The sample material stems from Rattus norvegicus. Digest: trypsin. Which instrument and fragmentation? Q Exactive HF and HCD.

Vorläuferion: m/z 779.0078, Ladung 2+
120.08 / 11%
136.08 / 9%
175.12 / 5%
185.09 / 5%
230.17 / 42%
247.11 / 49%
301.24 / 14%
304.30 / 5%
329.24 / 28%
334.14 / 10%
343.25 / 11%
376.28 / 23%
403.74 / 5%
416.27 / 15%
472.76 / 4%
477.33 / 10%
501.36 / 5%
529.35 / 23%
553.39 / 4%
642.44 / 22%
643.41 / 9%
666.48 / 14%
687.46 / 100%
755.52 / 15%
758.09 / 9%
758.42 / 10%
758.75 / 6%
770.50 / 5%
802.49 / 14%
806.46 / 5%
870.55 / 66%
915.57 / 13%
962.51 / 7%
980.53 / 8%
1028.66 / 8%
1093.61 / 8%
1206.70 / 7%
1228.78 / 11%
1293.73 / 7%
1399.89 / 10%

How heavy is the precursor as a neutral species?
1556.001 Da, from (m/z − 1.00728) × 2.

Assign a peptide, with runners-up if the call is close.
[+229.1629]-VSIILDPLTK[+229.1629] (99%)

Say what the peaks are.
tag ion at 230.17, a1 at 301.24, b1 at 329.24, y1 at 376.28, b2 at 416.27, y2 at 477.33, a3 at 501.36, b3 at 529.35, b4 at 642.44, y4 at 687.46, b5 at 755.52, prec-NH3^2 at 770.50, y5 at 802.49, b6 at 870.55, y6 at 915.57, y7 at 1028.66, y9 at 1228.78